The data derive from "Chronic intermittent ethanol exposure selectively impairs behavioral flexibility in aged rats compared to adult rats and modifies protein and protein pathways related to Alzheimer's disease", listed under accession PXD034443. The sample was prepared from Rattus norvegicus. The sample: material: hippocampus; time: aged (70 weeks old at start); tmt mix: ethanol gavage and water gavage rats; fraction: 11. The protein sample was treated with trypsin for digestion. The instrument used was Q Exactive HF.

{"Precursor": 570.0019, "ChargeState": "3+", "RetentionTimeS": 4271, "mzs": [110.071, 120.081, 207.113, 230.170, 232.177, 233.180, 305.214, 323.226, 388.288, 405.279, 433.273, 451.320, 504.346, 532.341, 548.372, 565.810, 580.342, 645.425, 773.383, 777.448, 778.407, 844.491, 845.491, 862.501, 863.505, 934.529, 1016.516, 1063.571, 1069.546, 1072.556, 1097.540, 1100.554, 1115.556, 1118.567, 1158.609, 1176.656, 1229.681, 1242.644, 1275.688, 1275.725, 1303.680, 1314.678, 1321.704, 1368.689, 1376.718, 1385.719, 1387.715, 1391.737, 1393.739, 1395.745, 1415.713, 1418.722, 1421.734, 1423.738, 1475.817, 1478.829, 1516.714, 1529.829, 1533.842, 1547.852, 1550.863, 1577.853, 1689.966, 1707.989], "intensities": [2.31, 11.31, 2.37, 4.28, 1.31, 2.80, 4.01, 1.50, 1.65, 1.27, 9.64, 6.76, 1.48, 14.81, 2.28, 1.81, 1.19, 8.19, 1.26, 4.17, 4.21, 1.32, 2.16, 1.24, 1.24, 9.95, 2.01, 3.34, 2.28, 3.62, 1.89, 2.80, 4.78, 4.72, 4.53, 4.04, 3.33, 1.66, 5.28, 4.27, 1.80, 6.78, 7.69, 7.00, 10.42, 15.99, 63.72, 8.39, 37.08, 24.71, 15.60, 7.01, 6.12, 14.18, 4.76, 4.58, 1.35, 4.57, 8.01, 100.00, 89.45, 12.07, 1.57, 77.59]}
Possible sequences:
1. [+304.2071]-QVLESFQVK[+304.2071] with a sodium ion in place of a proton (+21.982 Da); the site is not settled, low
Precursor neutral mass: 1706.984 Da
Ion assignments: 120.081 F immonium | 305.214 cleaved tag | 405.279 a1+ | 433.273 b1+ | 451.320 y1+ | 504.346 a2+ | 532.341 b2+ | 645.425 b3+ | 1063.571 y6+ | 1158.609 b7+ | 1176.656 y7+ | 1275.725 y8+ | 1707.989 parent+